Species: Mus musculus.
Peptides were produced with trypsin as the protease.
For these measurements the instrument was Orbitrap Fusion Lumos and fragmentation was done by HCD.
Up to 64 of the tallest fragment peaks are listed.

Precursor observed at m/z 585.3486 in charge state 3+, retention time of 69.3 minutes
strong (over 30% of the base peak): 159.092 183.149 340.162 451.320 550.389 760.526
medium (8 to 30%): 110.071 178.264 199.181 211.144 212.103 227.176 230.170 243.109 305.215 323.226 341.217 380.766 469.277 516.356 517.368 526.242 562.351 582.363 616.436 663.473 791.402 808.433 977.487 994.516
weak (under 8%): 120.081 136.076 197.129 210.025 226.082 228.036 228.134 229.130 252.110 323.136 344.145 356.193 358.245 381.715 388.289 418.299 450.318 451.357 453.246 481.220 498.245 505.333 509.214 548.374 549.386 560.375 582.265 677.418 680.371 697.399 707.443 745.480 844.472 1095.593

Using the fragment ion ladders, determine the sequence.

Precursor m/z 585.3486, charge 3+, neutral mass 1753.024 Da.

y series, C-terminal end first, starting from the mass of water plus a proton (19.018):
y1 451.320: +432.302 = K(+304.21)
y2 550.389: +99.069 = V
y3 663.473: +113.084 = L/I
y4 760.526: +97.053 = P
Going from the last y ion to the whole peptide (MH+): 993.51 = a gap of unknown composition

b-ion ladder, read starting at the N-terminus, from a single proton (1.007):
b2 227.176: +226.169 = a mass that would fit L/I + L/I
b3 341.217: +114.041 = N
b4 469.277: +128.060 = Q
b6 680.371: +211.094 = a gap, perhaps N + P
b7 808.433: +128.062 = Q
b8 994.516: +186.083 = W

So far the sequence reads {226.169}NQ{211.094}QWPLVK(+304.21), with masses in place of the unread parts. Mass does not tell L from I, so L stands for either.

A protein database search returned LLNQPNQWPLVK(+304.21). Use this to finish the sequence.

226.169 = LL (calculated 226.168)
211.094 = PN (calculated 211.096)
The peptide's calculated mass is 1753.021 Da.

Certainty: confident, 99%
Marked peaks: 451.32 = y1; 159.09 = immonium W; 550.39 = y2; 760.53 = y4; 183.15 = internal PL-CO; 340.16 = internal NQP; 663.47 = y3; 211.14 = internal PL; 199.18 = a2; 243.11 = internal NQ; 808.43 = b7; 469.28 = b4; 227.18 = b2; 305.22 = cleaved tag; 212.10 = internal PN; 380.77 = y4^2+; 526.24 = internal PNQW; 994.52 = b8; 791.40 = b7-NH3; 977.49 = b8-NH3; 341.22 = b3; 356.19 = internal LNQ; 228.13 = internal LN; 453.25 = internal LNQP; 680.37 = b6